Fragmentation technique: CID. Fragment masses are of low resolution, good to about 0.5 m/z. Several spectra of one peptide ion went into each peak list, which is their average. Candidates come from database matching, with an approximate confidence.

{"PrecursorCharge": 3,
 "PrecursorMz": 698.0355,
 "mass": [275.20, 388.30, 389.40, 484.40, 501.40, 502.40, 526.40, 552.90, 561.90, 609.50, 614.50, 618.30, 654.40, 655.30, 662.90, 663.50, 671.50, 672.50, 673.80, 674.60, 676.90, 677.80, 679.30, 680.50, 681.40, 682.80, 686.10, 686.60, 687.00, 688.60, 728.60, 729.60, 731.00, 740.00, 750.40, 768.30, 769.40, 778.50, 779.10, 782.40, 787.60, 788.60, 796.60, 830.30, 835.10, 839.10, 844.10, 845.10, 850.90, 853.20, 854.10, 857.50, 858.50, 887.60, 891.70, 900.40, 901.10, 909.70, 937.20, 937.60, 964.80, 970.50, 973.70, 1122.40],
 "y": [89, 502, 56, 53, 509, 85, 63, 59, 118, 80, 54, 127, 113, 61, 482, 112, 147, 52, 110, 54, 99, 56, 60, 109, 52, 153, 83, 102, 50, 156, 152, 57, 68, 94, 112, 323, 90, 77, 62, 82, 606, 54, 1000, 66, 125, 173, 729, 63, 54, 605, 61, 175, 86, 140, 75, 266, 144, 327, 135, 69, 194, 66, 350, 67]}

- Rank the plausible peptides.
  HDSLDSIPDAALENLIIQK, 0.99

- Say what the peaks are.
  b15(2+) at 796.60 | b16-H2O(2+) at 844.10 | b15-H2O(2+) at 787.60 | b16(2+) at 853.20 | y4 at 501.40 | y3 at 388.30 | y12(2+) at 662.90 | b18(2+) at 973.70 | b17(2+) at 909.70 | b7 at 768.30 | y7 at 857.50 | b13(2+) at 682.80 | y6 at 728.60 | b12(2+) at 618.30 | b11(2+) at 561.90 | b7-H2O at 750.40 | b14(2+) at 740.00 | b7 13C at 769.40 | y2 at 275.20 | y7 13C at 858.50 | y4 13C at 502.40 | b12-H2O(2+) at 609.50 | b14-H2O(2+) at 731.00 | b11 at 1122.40 | y8 at 970.50 | b10(2+) at 526.40 | b11-H2O(2+) at 552.90 | y6 13C at 729.60 | y3 13C at 389.40 | y4-NH3 at 484.40

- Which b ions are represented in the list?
  b7, b10, b11, b12, b13, b14, b15, b16, b17 and b18.

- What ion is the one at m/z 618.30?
  Peak m/z 618.30 -> b12(2+): the first 12 residues (HDSLDSIPDAAL), charge 2+.